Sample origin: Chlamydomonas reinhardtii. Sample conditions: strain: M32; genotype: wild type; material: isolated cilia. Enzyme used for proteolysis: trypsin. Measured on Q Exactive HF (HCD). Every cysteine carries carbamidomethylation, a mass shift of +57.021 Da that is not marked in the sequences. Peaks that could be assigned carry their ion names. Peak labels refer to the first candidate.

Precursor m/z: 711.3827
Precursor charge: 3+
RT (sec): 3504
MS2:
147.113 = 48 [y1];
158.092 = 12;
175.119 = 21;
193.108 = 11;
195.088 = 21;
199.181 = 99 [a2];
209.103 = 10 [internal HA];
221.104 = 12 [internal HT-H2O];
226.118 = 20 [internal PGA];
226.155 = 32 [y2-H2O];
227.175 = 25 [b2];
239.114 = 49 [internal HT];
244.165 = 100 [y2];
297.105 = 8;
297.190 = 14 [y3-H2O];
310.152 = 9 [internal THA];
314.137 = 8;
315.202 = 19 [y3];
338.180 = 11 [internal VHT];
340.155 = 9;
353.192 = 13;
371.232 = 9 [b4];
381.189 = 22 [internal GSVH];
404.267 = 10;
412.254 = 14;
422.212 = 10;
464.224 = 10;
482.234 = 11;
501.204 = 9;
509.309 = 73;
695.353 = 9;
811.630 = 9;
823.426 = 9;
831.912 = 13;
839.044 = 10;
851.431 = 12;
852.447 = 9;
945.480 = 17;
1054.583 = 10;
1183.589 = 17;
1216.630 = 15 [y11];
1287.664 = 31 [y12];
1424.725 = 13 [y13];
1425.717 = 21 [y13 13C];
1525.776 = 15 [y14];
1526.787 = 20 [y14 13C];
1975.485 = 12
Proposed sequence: LIGSVHTHAYEERPGAVAPK
Posterior probability: 0.99
Runners-up: none
Mods: none
Elemental formula: C95H150N28O28
Mass error: +4.1 ppm
Matched intensity: 62%
Bond coverage: 9 of 19
Taxon: Chlamydomonas reinhardtii
Residues the ladder does not order: G3-S4, V5-H6, Y10-V17